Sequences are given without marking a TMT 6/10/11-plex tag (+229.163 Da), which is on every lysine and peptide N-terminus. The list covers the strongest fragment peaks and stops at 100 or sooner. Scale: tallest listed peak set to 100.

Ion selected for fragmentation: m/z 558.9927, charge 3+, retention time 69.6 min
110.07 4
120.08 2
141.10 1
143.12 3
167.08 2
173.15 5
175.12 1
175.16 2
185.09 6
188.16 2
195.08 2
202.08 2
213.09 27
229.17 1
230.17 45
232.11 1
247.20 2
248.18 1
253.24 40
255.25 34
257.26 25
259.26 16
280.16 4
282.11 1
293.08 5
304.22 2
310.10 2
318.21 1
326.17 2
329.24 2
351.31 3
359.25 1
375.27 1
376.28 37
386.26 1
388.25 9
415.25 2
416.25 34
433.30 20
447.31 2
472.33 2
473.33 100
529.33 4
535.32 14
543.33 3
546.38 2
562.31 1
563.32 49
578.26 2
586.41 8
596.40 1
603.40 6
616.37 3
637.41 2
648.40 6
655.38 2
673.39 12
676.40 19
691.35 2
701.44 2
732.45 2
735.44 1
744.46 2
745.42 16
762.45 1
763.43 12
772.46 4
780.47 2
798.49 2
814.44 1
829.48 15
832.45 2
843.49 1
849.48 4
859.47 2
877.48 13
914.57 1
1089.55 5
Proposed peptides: {"WFISNPDLPK": "99%"}
Modified residues: only the fixed ones
Elemental formula: C75[13C]8H125N15[15N]2O19
Theoretical neutral mass: 1673.9547 Da
Intensity explained: 62%
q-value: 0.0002
Order not fixed by the main ion series: none
Matched peaks: immonium F = 120.08, internal-PD-28 = 185.09, internal-SN = 202.08, internal-PD = 213.09, intact tag = 230.17, internal-PDL = 326.17, y1-17 = 359.25, y1 = 376.28, a1 = 388.25, b1 = 416.25, y2 = 473.33, a2 = 535.32, b2 = 563.32, y3 = 586.41, a3 = 648.40, b3 = 676.40, y4 = 701.44, a4 = 735.44, b4-18 = 745.42, b4 = 763.43, y5 = 798.49, a5 = 849.48, b5-18 = 859.47, b5 = 877.48, b7 = 1089.55

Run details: In terms of species, the sample is from Lathyrus oleraceus subsp. oleraceus. Sample conditions: material: seed protein isolate. Proteolysis was carried out with trypsin. What were the spectra measured on? Q Exactive.